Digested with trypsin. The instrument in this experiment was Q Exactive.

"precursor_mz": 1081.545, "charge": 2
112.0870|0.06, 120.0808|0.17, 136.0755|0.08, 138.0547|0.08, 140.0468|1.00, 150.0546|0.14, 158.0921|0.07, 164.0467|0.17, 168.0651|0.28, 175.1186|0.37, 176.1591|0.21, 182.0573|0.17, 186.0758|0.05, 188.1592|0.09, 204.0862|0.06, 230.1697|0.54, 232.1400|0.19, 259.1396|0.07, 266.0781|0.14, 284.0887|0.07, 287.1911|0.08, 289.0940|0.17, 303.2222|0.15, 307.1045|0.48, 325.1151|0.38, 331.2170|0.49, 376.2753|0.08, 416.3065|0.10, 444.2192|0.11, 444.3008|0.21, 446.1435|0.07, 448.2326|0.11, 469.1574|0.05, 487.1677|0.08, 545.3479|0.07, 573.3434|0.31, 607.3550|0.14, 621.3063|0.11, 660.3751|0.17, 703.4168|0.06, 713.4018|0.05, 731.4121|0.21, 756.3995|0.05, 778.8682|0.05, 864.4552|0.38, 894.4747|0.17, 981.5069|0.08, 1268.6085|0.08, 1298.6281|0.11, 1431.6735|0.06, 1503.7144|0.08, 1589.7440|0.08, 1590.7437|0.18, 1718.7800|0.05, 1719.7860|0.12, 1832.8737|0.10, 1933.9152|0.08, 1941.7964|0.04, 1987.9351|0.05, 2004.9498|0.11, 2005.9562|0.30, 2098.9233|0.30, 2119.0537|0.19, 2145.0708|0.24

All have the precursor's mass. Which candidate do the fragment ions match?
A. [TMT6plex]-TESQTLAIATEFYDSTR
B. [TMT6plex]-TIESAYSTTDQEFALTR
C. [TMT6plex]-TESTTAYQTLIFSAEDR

Final answer: B, [TMT6plex]-TIESAYSTTDQEFALTR.

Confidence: very strong
Assignments:
112.09,imm(R-17)
120.08,imm(F)
136.08,imm(Y)
158.09,y1-17
175.12,y1
230.17,cleaved tag
259.14,y2-17
303.22,a1
331.22,b1
416.31,a2
444.30,b2
545.35,a3
573.34,b3
607.36,y5
660.38,b4
703.42,a5
713.40,b5-18
731.41,b5
864.46,y7
894.47,b6
981.51,b7
1268.61,y11
1298.63,b10
1431.67,y12
1589.74,y14
1718.78,y15